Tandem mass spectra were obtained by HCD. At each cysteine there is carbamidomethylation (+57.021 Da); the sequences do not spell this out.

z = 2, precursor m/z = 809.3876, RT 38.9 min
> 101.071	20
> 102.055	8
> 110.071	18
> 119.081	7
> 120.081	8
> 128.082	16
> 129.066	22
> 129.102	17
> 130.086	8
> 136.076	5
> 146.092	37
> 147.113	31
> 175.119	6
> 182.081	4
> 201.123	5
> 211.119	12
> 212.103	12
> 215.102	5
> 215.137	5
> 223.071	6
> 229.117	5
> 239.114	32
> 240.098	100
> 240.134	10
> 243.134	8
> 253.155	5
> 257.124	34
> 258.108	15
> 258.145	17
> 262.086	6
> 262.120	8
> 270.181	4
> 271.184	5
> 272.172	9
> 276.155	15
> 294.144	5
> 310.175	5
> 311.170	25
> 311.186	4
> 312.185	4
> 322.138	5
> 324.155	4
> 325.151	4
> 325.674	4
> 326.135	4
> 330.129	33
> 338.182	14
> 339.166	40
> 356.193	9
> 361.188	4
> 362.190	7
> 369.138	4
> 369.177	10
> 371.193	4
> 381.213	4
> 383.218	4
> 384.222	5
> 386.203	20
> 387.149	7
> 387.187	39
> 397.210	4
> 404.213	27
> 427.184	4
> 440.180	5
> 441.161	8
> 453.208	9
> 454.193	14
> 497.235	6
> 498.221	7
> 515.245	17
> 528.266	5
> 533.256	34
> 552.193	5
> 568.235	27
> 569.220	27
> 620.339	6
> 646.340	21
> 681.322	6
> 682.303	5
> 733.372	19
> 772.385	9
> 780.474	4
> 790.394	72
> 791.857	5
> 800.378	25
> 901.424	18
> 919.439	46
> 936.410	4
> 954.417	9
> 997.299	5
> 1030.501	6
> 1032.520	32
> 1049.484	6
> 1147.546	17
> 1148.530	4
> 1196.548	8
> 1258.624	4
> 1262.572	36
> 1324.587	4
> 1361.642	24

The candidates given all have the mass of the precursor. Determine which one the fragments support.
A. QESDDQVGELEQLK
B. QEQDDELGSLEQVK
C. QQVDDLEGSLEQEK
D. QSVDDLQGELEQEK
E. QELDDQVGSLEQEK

Choose C, QQVDDLEGSLEQEK. For the b and y ions, the match counts are 2 for A, 2 for B, 15 for C, 5 for D and 9 for E.

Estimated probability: 0.99
Assignments:
| m/z | ion |
|---|---|
| 147.113 | y1 |
| 276.155 | y2 |
| 404.213 | y3 |
| 533.256 | y4 |
| 646.340 | y5 |
| 733.372 | y6 |
| 790.394 | y7 |
| 919.439 | y8 |
| 1032.520 | y9 |
| 1147.546 | y10 |
| 1262.572 | y11 |
| 1361.642 | y12 |
| 681.322 | y12++ |
| 257.124 | b2 |
| 356.193 | b3 |
| 129.102 | y1-H2O |
| 130.086 | y1-NH3 |
| 258.145 | y2-H2O |
| 386.203 | y3-H2O |
| 387.187 | y3-NH3 |
| 515.245 | y4-H2O |
| 772.385 | y7-H2O |
| 901.424 | y8-H2O |
| 239.114 | b2-H2O |
| 240.098 | b2-NH3 |
| 338.182 | b3-H2O |
| 339.166 | b3-NH3 |
| 453.208 | b4-H2O |
| 454.193 | b4-NH3 |
| 568.235 | b5-H2O |
| 569.220 | b5-NH3 |
| 682.303 | b6-NH3 |
| 954.417 | b9-H2O |
| 1196.548 | b11-H2O |
| 101.071 | a1 |
| 800.378 | p-H2O++ |
| 201.123 | int SL |
| 215.102 | int VD |
| 215.137 | int LE-CO |
| 229.117 | int DL |
| 243.134 | int LE |
| 258.108 | int EQ |
| 330.129 | int VDD |
| 369.138 | int EQE-H2O |
| 371.193 | int LEQ |
| 387.149 | int EQE |
| 102.055 | imm. E |